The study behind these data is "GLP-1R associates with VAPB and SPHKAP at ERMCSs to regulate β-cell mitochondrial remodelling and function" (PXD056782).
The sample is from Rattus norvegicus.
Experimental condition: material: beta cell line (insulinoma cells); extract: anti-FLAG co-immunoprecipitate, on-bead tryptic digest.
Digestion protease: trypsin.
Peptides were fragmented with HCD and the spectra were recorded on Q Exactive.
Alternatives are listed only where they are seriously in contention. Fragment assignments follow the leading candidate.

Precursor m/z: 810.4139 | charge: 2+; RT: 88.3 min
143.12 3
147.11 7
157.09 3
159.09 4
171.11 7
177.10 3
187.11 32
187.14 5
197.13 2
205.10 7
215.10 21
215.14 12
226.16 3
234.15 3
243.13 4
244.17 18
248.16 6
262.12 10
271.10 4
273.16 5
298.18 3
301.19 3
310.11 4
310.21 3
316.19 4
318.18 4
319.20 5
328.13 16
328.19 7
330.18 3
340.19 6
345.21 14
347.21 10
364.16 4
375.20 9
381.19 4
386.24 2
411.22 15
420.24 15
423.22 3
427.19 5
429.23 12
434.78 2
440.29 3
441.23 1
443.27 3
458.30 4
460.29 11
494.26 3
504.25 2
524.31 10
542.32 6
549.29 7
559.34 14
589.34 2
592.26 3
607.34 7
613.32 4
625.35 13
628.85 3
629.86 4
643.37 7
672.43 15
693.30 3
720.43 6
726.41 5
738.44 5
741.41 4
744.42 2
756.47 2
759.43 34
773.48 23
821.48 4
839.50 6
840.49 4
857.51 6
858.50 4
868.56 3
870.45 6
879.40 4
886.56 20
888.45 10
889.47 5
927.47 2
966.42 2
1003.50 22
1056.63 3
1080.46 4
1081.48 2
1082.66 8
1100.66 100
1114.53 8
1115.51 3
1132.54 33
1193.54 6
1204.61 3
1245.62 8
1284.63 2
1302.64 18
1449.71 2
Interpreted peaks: 147.11 y1, 248.16 y2, 319.20 y3, 420.24 y4, 549.29 y5, 759.43 y7, 1003.50 y9, 1132.54 y10, 1245.62 y11, 1302.64 y12, 1449.71 y13, 171.11 b2, 318.18 b3, 375.20 b4, 301.19 y3-H2O, 870.45 y8-H2O, 1114.53 y10-H2O, 1115.51 y10-NH3, 1284.63 y12-H2O, 143.12 a2, 347.21 a4, 262.12 int(GFG), 340.19 int(EPL), 613.32 int(PLETAT)
Suggested sequence: LGFGLEDEPLETATK (0.99)
Mods: none; Monoisotopic mass: 1618.8090 Da; Precursor error: +2.6 ppm; Organism: Rattus norvegicus